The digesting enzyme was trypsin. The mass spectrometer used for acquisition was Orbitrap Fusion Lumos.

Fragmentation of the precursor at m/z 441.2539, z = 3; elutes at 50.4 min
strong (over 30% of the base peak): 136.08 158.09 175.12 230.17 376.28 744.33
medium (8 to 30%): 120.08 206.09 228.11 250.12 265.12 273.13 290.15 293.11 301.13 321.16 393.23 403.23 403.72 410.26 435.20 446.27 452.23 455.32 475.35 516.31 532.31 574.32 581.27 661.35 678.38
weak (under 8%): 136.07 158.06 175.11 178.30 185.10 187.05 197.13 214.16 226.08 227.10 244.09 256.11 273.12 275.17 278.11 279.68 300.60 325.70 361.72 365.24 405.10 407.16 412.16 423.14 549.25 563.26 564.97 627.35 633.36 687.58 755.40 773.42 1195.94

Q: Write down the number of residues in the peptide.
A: The peptide is 8 residues long.

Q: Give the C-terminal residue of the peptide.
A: Arginine, symbol R.

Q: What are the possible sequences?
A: (tmt)-YREQLLDR, 0.99

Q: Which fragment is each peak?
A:
- 136.08: imm(Y)
- 158.09: y1-NH3
- 175.12: y1
- 230.17: tag ion
- 273.12: y2-NH3
- 275.17: b2(2+)
- 290.15: y2
- 365.24: a1
- 393.23: b1
- 403.23: y3
- 403.72: b4(2+)
- 516.31: y4
- 532.31: b2-NH3
- 574.32: b7(2+)
- 627.35: y5-NH3
- 661.35: b3-NH3
- 678.38: b3
- 755.40: y6-H2O
- 773.42: y6

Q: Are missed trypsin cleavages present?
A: 1, located after R2.